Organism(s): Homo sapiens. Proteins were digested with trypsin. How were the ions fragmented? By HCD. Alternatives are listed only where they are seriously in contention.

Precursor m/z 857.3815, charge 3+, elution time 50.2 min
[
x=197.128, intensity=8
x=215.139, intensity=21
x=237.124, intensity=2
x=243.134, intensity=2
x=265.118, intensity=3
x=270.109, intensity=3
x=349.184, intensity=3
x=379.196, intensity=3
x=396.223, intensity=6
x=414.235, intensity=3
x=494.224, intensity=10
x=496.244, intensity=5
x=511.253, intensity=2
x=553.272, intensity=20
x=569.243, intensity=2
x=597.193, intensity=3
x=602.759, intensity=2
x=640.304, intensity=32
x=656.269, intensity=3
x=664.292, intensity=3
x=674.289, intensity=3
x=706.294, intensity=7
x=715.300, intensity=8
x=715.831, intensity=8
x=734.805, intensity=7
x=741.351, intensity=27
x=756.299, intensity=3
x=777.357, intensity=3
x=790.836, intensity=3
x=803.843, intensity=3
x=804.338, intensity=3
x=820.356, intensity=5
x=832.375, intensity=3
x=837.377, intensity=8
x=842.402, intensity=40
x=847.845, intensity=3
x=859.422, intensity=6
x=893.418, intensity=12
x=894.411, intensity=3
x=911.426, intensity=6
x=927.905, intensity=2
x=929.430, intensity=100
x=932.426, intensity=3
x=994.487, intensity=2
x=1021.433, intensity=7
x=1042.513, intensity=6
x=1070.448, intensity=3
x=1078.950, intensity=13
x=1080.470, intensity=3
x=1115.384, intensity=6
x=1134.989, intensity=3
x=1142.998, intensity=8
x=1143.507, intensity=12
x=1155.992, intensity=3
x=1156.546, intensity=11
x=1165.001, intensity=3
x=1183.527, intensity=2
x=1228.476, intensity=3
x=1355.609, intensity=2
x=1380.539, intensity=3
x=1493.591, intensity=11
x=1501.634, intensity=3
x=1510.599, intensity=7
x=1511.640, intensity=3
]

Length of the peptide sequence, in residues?
The peptide is 23 residues long.

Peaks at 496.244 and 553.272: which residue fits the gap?
The step is 57.028; glycine (G) has residue mass 57.021 and matches it.

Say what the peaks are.
y3	349.184
y4	496.244
y5	553.272
y6	640.304
y7	741.351
y8	842.402
y9	929.430
y10	1042.513
y11	1156.546
y14	1501.634
y19^2	1021.433
y20^2	1078.950
y21^2	1142.998
b3	414.235
b8	932.426
y9-H2O	911.426
y20-NH3^2	1070.448
b3-H2O	396.223
b4-H2O	511.253
b13-H2O	1510.599
b13-NH3^2	756.299
y21^2 M+1	1143.507

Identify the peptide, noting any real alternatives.
- [Carbamyl]-EIKDSTSQHDDDNISTTSGFSSR [high, 98%]

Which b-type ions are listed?
b3 and b8.